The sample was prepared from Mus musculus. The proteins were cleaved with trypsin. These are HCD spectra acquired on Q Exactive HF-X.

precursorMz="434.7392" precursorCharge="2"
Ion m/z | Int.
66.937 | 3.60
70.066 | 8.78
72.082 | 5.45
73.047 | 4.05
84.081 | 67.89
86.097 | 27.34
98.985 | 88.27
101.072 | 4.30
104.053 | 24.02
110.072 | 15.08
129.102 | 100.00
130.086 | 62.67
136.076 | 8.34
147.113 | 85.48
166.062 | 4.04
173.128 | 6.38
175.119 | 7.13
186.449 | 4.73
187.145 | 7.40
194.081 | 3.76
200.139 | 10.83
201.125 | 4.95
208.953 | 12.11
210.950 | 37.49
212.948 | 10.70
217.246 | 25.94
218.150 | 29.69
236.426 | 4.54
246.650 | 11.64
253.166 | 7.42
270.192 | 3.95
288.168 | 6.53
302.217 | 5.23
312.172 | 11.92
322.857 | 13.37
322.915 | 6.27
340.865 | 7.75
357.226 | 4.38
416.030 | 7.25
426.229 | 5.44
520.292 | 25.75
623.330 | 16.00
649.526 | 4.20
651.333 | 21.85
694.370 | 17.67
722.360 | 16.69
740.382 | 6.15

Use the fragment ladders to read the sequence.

Converting the precursor at m/z 434.7392 (2+) to neutral mass gives 867.464 Da.

With a proton (1.007) as the starting point, the b ladder from the N-terminus reads:
b2 270.192: +269.185 = possibly L/I + R (order not shown)
b3 357.226: +87.034 = S
b4 520.292: +163.066 = Y
b5 651.333: +131.041 = M
b6 722.360: +71.027 = A
MH+ minus water minus the last b ion: 128.10 = K

So far the sequence reads <gap 269.185>SYMAK, with masses in place of the unread parts.

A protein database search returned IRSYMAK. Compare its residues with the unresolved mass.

269.185 Da is IR, whose residues add up to 269.185.
Its calculated mass is 867.464 Da, and the precursor gives 867.464.

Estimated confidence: 98%
Annotation:
147.113 → y1
218.150 → y2
270.192 → b2
357.226 → b3
520.292 → b4
651.333 → b5
722.360 → b6
129.102 → y1-H2O
130.086 → y1-NH3
200.139 → y2-H2O
201.125 → y2-NH3
253.166 → b2-NH3
623.330 → a5
694.370 → a6
426.229 → p-NH3++
84.081 → immonium K-NH3
86.097 → immonium L/I
104.053 → immonium M
136.076 → immonium Y